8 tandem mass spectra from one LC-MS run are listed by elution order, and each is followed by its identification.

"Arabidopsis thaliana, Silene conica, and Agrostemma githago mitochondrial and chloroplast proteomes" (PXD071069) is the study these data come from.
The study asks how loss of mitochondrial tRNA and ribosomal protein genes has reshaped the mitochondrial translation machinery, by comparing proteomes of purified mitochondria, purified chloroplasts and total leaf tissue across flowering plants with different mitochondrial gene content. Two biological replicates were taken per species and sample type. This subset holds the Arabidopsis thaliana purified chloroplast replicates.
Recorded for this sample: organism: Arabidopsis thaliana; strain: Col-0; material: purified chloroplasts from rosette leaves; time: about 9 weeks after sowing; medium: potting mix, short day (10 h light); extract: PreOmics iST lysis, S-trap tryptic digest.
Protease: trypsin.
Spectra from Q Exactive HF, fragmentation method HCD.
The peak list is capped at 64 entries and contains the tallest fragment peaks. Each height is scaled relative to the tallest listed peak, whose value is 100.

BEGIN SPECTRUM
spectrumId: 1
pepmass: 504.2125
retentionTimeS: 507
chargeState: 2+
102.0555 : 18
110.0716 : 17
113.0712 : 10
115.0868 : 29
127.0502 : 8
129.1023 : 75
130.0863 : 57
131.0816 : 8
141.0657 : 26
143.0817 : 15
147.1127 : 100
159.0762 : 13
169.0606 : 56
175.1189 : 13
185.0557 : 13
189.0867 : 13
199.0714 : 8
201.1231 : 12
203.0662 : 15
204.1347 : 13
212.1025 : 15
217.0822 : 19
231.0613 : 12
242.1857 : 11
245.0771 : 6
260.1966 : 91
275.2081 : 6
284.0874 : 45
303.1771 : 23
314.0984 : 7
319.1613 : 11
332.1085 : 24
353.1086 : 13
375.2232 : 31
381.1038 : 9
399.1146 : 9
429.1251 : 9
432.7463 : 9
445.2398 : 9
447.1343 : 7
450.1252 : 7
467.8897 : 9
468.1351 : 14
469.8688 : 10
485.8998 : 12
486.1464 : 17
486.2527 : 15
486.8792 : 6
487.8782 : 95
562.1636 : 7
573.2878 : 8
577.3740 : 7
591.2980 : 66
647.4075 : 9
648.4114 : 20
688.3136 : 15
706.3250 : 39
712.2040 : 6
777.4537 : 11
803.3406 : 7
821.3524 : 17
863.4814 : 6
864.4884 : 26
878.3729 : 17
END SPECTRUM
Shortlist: {"EGDDSEDLK": 0.99}
Modified residues: none; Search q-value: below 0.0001; Neutral mass: 1006.410 Da
Annotation:
y1: 147.1127
y2: 260.1966
y1-H2O: 129.1023
y5: 591.2980
y1-NH3: 130.0863
b2-H2O: 169.0606
b3-H2O: 284.0874
y6: 706.3250
y3: 375.2232
int. DSE: 332.1085
int. SE: 217.0822
a1: 102.0555
y8: 878.3729
y7: 821.3524
b5-H2O: 486.1464
y4-H2O: 486.2527
y6-H2O: 688.3136
int. DS: 203.0662
int. SE-CO: 189.0867
a2: 159.0762
int. DS-H2O: 185.0557
int. DD: 231.0613
y2-H2O: 242.1857
b4-H2O: 399.1146
int. SE-H2O: 199.0714
y5-H2O: 573.2878
int. DDSE: 447.1343
int. DSE-H2O: 314.0984
y7-H2O: 803.3406
int. ED: 245.0771

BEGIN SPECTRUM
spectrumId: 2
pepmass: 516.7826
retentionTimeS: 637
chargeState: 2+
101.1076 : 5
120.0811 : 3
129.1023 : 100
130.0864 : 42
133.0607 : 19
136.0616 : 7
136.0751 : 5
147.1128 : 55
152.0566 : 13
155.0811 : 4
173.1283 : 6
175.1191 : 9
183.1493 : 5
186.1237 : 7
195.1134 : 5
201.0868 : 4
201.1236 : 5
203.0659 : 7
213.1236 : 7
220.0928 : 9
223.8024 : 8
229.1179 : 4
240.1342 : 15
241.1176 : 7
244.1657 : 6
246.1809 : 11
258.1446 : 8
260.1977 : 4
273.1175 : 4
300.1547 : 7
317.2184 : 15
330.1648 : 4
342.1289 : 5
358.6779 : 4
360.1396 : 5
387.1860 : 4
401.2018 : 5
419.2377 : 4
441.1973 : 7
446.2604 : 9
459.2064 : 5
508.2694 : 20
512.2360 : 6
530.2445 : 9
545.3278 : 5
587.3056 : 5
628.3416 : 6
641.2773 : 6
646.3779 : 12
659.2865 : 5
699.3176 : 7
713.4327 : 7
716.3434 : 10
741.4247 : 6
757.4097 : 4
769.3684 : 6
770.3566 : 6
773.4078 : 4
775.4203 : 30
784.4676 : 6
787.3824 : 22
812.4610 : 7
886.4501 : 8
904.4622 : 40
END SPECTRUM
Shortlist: {"KEETVEAVK": 0.99}
Modified residues: none; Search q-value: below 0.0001; Neutral mass: 1031.551 Da
Annotation:
y1-H2O: 129.1023
y1: 147.1128
y1-NH3: 130.0864
y8: 904.4622
y7: 775.4203
b7: 787.3824
precursor-NH3²⁺: 508.2694
y3: 317.2184
b2-H2O: 240.1342
y6: 646.3779
y2: 246.1809
b6: 716.3434
y4: 446.2604
b8: 886.4501
b2: 258.1446
b2-NH3: 241.1176
b6-NH3: 699.3176
int. VEA: 300.1547
b7-H2O: 769.3684
b7-NH3: 770.3566
int. TV-CO: 173.1283
int. EET-H2O: 342.1289
y5: 545.3278
int. EETV: 459.2064
b5: 587.3056
int. TV: 201.1236
int. TVEA: 401.2018
int. EET: 360.1396
a1: 101.1076
b3: 387.1860
y7-H2O: 757.4097
int. ETV: 330.1648
int. VE: 229.1179
b6²⁺: 358.6779
int. EA: 201.0868

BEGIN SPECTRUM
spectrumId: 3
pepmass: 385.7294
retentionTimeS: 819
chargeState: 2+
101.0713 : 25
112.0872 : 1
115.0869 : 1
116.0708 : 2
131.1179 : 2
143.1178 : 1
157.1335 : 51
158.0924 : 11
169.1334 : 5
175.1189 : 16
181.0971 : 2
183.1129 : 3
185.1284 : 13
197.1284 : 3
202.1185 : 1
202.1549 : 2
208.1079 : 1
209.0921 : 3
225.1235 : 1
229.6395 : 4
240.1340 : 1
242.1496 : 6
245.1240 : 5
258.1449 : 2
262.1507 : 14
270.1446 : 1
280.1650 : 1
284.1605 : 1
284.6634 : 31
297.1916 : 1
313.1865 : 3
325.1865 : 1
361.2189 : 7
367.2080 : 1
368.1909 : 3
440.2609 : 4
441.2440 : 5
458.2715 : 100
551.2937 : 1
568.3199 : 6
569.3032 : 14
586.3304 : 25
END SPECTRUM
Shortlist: {"ALQPVSR": 0.99}
Modified residues: none; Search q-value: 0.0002; Neutral mass: 769.444 Da
Annotation:
y4: 458.2715
a2: 157.1335
y5-H2O²⁺: 284.6634
y5: 586.3304
immonium Q: 101.0713
y1: 175.1189
y2: 262.1507
y5-NH3: 569.3032
b2: 185.1284
y1-NH3: 158.0924
y3: 361.2189
y5-H2O: 568.3199
int. LQ: 242.1496
y4-NH3: 441.2440
y2-NH3: 245.1240
int. PV-CO: 169.1334
y4²⁺: 229.6395
y4-H2O: 440.2609
b3: 313.1865
int. PV: 197.1284
int. QPV: 325.1865
int. PVS: 284.1605
immonium R-NH3: 112.0872

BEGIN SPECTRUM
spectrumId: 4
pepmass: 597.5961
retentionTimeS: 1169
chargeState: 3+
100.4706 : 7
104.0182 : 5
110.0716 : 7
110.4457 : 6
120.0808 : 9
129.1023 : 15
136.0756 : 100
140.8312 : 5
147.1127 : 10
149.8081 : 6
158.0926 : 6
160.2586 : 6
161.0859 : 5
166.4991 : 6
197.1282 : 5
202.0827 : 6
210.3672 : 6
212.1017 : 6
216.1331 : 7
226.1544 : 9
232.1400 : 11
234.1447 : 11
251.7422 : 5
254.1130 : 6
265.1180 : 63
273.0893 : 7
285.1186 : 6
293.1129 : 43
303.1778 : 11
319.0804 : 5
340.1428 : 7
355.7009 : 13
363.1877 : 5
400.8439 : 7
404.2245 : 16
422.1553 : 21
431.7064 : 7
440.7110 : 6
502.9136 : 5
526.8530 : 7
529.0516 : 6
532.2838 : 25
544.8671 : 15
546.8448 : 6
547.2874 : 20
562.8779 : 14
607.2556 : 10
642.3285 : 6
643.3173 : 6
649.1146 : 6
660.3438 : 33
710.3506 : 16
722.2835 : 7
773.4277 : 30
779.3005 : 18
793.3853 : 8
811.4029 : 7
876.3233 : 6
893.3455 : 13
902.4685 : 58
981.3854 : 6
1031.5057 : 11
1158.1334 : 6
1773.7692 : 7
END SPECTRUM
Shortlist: {"KPSSFYTSNGDDEESK": 0.99}
Modified residues: none; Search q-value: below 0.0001; Neutral mass: 1789.766 Da
Annotation:
immonium Y: 136.0756
b5: 547.2874
y7: 779.3005
b6: 710.3506
y1-H2O: 129.1023
y8: 893.3455
y2: 234.1447
y1: 147.1127
y5: 607.2556
immonium F: 120.0808
b2: 226.1544
b7-H2O: 793.3853
b7: 811.4029
y2-H2O: 216.1331
y6: 722.2835
y8-NH3: 876.3233
b8-H2O²⁺: 440.7110
y3: 363.1877

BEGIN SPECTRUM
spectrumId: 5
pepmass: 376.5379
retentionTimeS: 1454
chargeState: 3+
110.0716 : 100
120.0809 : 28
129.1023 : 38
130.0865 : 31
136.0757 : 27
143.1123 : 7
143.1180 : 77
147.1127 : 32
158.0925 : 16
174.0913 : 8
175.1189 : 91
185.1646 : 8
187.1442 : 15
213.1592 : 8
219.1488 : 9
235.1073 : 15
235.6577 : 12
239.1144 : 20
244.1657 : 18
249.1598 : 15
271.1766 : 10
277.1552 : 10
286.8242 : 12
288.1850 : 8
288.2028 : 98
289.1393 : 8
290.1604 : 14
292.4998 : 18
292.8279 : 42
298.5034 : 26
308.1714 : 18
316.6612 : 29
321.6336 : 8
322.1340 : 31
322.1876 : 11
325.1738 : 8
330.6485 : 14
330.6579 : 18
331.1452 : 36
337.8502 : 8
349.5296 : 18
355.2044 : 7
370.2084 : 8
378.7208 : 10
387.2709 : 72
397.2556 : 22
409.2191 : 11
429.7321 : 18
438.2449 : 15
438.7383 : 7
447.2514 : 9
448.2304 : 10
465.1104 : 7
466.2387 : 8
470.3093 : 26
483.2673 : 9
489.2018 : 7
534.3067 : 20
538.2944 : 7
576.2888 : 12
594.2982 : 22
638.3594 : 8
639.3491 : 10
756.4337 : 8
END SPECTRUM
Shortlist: {"GIHTGQM(ox)VLR": 0.99}
Modified residues: oxidation on M7; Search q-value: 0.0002; Neutral mass: 1126.592 Da
Annotation:
immonium H: 110.0716
y2: 288.2028
y1: 175.1189
a2: 143.1180
y3: 387.2709
y4-CH4SO: 470.3093
b6: 594.2982
int. HT: 239.1144
y4: 534.3067
b3: 308.1714
y1-NH3: 158.0925
a5: 438.2449
b3-H2O: 290.1604
b6-H2O: 576.2888
b4: 409.2191
y2-NH3: 271.1766
b5-H2O: 448.2304
int. VL-CO: 185.1646
b5: 466.2387
b6-NH3²⁺: 289.1393
y7-CH4SO: 756.4337
int. VL: 213.1592
precursor-CH4SO³⁺: 355.2044

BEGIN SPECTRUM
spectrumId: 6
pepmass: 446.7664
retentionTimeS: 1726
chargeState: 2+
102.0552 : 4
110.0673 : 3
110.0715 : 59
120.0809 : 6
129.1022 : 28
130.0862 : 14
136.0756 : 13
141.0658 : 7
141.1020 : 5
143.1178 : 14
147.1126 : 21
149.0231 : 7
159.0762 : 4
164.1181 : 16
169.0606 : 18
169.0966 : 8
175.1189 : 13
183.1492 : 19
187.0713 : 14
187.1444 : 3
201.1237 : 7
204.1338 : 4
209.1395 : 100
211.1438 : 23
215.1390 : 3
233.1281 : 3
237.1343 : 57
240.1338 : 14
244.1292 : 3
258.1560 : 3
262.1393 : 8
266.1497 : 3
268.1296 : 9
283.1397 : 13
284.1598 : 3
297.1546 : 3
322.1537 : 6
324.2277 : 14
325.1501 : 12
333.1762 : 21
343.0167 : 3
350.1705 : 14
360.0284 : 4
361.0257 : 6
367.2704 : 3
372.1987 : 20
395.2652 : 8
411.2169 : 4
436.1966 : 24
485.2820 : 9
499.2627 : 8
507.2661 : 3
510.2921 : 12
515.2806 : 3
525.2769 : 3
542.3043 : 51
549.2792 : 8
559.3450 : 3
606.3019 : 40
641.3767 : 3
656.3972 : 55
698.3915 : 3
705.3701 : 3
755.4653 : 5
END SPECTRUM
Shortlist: {"HVPIIADK": 0.99}
Modified residues: none; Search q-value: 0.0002; Neutral mass: 891.518 Da
Annotation:
a2: 209.1395
immonium H: 110.0715
b2: 237.1343
y6: 656.3972
y1-H2O: 129.1022
y3: 333.1762
y1: 147.1126
int. PII: 324.2277
y1-NH3: 130.0862
int. PIIAD: 510.2921
int. PIIA: 395.2652
y2: 262.1393
y7: 755.4653
y2-H2O: 244.1292
y5: 559.3450

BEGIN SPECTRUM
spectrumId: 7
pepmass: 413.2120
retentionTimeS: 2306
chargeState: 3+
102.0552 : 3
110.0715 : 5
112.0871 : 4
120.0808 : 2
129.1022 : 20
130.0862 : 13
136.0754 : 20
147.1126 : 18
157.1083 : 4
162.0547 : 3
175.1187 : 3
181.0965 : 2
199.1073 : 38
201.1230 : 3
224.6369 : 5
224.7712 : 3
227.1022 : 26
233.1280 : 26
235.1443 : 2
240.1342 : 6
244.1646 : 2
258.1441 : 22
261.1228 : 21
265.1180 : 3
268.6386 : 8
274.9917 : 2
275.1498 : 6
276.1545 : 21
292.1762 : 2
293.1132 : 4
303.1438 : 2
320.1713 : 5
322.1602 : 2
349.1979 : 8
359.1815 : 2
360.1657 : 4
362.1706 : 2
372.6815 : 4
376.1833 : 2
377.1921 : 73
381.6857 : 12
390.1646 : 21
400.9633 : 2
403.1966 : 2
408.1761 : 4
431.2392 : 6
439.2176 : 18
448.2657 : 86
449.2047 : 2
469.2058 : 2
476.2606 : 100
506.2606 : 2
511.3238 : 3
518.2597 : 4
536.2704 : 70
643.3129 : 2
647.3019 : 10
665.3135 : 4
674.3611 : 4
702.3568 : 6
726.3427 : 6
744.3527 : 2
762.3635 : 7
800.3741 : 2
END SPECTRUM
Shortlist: {"RYGVPEPYEK": 0.99}
Modified residues: none; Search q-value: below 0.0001; Neutral mass: 1236.614 Da
Annotation:
b4: 476.2606
a4: 448.2657
b3: 377.1921
y4: 536.2704
int. PE-CO: 199.1073
int. PY-CO: 233.1280
int. PE: 227.1022
y2-H2O: 258.1441
y2: 276.1545
int. EPY: 390.1646
int. PY: 261.1228
immonium Y: 136.0754
y1-H2O: 129.1022
y3: 439.2176
y1: 147.1126
y1-NH3: 130.0862
y6²⁺: 381.6857
y5-H2O: 647.3019
y4²⁺: 268.6386
a3: 349.1979
y6: 762.3635
b6: 702.3568
b2: 320.1713
immonium R-NH3: 112.0871
y5: 665.3135
a6: 674.3611
y4-H2O: 518.2597
int. YE: 293.1132
y6-H2O²⁺: 372.6815
b3-NH3: 360.1657
int. YE-CO: 265.1180
immonium E: 102.0552
a2: 292.1762
y6-H2O: 744.3527
b2-NH3: 303.1438
b3-H2O: 359.1815

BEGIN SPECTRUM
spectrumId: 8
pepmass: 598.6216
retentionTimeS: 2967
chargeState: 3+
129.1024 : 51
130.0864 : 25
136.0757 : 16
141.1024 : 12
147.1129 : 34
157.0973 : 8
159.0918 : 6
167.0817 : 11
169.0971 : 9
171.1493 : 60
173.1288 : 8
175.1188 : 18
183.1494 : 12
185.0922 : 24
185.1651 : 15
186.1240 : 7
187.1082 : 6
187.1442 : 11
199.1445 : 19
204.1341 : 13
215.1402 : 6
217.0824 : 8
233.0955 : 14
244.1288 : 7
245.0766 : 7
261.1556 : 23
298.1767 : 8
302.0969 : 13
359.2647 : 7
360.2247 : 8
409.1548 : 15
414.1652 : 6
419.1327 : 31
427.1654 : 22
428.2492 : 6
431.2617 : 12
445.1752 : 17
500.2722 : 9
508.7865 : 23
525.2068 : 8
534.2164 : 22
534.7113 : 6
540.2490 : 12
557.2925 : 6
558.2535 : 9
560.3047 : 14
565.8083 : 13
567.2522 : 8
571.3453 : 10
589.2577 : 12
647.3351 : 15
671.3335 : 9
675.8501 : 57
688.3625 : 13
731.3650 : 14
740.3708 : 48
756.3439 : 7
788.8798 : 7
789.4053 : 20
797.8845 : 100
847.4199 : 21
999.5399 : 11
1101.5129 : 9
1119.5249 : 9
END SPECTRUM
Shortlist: {"EMTTIVGDGTTQEAVNK": 0.99}
Modified residues: none; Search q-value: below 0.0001; Neutral mass: 1792.843 Da
Annotation:
y1-H2O: 129.1024
y1: 147.1129
y1-NH3: 130.0864
y2: 261.1556
y7: 789.4053
b4-H2O: 445.1752
a2: 233.0955
y5: 560.3047
y6: 688.3625
y4: 431.2617
b5-H2O: 558.2535
y11: 1119.5249
y11-H2O: 1101.5129
y6-NH3: 671.3335
y3: 360.2247
y2-NH3: 244.1288